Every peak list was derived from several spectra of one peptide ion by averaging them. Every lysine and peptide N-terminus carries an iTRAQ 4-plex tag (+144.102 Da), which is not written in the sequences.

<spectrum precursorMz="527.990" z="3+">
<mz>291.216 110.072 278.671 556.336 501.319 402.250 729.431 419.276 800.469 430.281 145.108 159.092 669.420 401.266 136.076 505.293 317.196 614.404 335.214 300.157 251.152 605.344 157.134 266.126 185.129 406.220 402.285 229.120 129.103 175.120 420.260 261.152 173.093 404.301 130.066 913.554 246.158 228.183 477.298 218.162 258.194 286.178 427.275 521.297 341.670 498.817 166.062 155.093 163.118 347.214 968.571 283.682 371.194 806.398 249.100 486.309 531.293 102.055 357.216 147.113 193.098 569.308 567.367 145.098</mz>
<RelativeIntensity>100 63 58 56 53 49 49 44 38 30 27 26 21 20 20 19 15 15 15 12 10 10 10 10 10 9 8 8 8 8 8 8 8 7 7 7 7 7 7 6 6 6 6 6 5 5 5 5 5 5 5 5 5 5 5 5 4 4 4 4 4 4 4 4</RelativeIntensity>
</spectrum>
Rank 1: TAIAIDAIIHQK (confidence 99%)
Monoisotopic mass: 1580.9494 Da
Cleavages seen: 11 of 11
Peak labels:
- 291.216: y1
- 110.072: immonium H
- 278.671: y3^2+
- 556.336: y3
- 501.319: b4
- 402.250: y2-NH3
- 729.431: b6
- 419.276: y2
- 800.469: b7
- 430.281: b3
- 145.108: whole tag
- 669.420: y4
- 401.266: y2-H2O
- 317.196: b2
- 614.404: b5
- 335.214: y4^2+
- 300.157: int(AID)
- 251.152: int(IH)
- 157.134: int(AI-CO)
- 266.126: int(HQ)
- 185.129: int(AI)
- 402.285: a3
- 229.120: int(ID)
- 913.554: b8
- 246.158: b1
- 218.162: a1
- 427.275: y6^2+
- 968.571: y7
- 371.194: int(AIDA)

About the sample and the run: The sample originates from Plasmodium falciparum. Fragmented using HCD.